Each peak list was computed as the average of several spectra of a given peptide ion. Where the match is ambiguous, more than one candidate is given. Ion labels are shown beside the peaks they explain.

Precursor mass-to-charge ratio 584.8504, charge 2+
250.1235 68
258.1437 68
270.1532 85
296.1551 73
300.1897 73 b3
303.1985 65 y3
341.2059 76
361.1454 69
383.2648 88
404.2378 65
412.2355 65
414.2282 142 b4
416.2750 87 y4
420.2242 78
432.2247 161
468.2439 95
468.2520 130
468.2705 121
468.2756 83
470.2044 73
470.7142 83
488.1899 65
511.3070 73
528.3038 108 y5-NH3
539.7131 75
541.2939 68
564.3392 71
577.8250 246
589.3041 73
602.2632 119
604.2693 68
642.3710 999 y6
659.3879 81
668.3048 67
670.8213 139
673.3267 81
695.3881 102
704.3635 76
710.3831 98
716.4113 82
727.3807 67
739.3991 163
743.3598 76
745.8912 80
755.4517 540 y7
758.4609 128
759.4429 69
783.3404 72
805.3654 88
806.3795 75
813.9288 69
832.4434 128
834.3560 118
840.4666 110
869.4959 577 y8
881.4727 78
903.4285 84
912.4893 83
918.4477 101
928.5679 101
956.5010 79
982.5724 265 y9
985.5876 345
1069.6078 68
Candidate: SVLNLPELGVK
Probability correct: 99%
Other possibilities: none in contention
PTMs: none
Formula: C53H93N13O16
Calculated monoisotopic mass: 1167.6863 Da
Matched intensity: 35%
Residues the ladder does not order: S1-V2, P6-E7, G9-K11

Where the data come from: The sample is from Zea mays. Precursors were fragmented using CID.